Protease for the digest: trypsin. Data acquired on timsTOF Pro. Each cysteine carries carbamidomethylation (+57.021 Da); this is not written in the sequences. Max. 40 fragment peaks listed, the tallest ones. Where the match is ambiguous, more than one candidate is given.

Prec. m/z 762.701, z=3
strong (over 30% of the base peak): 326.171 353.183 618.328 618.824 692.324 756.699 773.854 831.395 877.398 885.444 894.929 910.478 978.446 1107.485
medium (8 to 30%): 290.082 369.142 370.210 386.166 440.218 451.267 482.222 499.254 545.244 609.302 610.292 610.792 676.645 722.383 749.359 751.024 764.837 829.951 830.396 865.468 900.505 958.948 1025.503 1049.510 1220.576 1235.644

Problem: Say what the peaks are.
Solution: 290.082 (internal-EC), 353.183 (b3-NH3), 370.210 (b3), 386.166 (internal-QEQ), 440.218 (internal-IYY), 451.267 (y3), 482.222 (b4-NH3), 499.254 (b4), 545.244 (y8-H2O++), 609.302 (b5-H2O), 610.292 (b5-NH3), 610.792 (y9++), 692.324 (y10++), 722.383 (b6-H2O), 756.699 (prec-H2O+++), 773.854 (y11++), 830.396 (y12++), 877.398 (y6), 885.444 (b7-H2O), 958.948 (y14++), 978.446 (y7), 1107.485 (y8), 1220.576 (y9)

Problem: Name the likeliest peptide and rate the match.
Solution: QLQEQIYYLETECHYLR - confident

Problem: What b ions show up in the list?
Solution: b3 and b4.

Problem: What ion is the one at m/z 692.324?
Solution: m/z 692.324 is identified as y10++, representing the last 10 residues (YLETECHYLR), charge 2+.

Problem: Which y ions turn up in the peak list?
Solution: y3, y6, y7, y8, y9, y10, y11, y12 and y14.